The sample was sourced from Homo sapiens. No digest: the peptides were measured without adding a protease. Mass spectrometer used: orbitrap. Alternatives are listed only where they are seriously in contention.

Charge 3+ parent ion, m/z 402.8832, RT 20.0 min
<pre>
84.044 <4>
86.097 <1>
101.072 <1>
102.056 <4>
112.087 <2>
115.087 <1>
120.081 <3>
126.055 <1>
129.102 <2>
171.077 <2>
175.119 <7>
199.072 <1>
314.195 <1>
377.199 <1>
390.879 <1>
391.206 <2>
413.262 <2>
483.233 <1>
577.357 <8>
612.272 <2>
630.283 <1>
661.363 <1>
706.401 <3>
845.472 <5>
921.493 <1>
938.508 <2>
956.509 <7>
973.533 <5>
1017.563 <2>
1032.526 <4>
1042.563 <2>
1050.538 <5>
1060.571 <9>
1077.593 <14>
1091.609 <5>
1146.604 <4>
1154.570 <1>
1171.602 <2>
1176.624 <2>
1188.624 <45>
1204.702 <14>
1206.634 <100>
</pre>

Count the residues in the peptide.
Number of residues: 9.

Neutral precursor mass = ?
Subtract 1.00728 from the m/z and multiply the result by 3: 1205.628 Da.

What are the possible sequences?
ESQREFVRR
Confidence: 99%
Alternatives: none

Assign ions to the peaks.
1206.634: prec, 1077.593: y8, 1060.571: y8-NH3, 577.357: y4, 175.119: y1, 973.533: y7-NH3, 845.472: y6-NH3, 102.056: a1, 84.044: E-H2O immonium, 1032.526: b8, 706.401: y5, 120.081: F immonium, 112.087: R-NH3 immonium, 413.262: y3-NH3, 612.272: b5-H2O, 630.283: b5, 199.072: b2-H2O, 314.195: y2-NH3, 483.233: b4-H2O, 101.072: Q immonium